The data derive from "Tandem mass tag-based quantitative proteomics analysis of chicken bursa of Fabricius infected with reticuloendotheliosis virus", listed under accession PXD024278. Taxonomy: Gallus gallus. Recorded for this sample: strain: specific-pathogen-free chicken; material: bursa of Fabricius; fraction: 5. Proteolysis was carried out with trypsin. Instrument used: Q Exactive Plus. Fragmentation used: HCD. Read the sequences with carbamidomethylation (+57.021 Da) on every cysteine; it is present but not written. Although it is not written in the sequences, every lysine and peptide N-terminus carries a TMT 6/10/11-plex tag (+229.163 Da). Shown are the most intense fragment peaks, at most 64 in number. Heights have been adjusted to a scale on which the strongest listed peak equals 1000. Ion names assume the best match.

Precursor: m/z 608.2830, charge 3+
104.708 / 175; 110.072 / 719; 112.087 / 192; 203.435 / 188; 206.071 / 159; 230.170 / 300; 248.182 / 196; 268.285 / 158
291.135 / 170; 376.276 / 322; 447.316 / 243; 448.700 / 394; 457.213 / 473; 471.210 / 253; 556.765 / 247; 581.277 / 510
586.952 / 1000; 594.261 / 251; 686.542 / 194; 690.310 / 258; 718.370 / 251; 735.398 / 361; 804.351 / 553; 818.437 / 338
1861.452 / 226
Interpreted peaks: 376.276 [y1 +K], 447.316 [y2 +A], 735.398 [y4 +QC], 690.310 [b4], 804.351 [b5 +N], 471.210 [b6^2 +H], 718.370 [y4-17], 818.437 [y5-64], 586.952 [precursor-64^3], 110.072 [immonium H], 230.170 [cleaved tag]
Matches:
* NEGCNHM(+15.99)QCAK [very strong, 99%]
Chemical formula: C66[13C]8H121N21[15N]2O24S3; Matched intensity: 57%; Bonds covered: 6 of 10; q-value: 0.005; From protein: Ankyrin repeat and IBR domain-containing protein 1 (ANKIB1, A0A8V0XIA2); Location: 530-540; Species: Gallus gallus; Measured neutral mass: 1821.827 Da; Residues the ladder does not order: N1-C4, Q8-C9